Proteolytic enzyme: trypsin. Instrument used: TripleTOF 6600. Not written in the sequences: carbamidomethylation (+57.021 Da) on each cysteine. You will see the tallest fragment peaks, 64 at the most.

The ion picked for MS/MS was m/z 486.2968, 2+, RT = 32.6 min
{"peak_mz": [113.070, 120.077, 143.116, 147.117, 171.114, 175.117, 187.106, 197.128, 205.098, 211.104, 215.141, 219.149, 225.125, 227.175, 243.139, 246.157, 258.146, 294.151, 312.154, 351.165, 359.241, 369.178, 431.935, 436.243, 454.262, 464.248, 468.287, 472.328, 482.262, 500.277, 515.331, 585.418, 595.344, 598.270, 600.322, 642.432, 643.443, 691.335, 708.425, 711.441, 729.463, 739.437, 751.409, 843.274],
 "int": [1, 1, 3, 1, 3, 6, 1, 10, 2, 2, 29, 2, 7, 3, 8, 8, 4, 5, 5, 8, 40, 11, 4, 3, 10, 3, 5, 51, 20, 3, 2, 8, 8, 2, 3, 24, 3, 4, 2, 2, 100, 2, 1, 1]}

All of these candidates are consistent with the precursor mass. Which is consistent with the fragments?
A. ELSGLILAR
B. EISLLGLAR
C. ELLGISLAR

A (ELSGLILAR).

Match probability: 99%
Fragment assignments: y7 = 729.463, y4 = 472.328, y3 = 359.241, a2 = 215.141, y6 = 642.432, b5-H2O = 482.262, b4-H2O = 369.178, y5 = 585.418, b6-H2O = 595.344, y2 = 246.157, b2-H2O = 225.125, y1 = 175.117, b3-H2O = 312.154, int(LSG) = 258.146, int(GL) = 171.114, int(LI) = 227.175, b5 = 500.277, y7-H2O = 711.441, b7-H2O = 708.425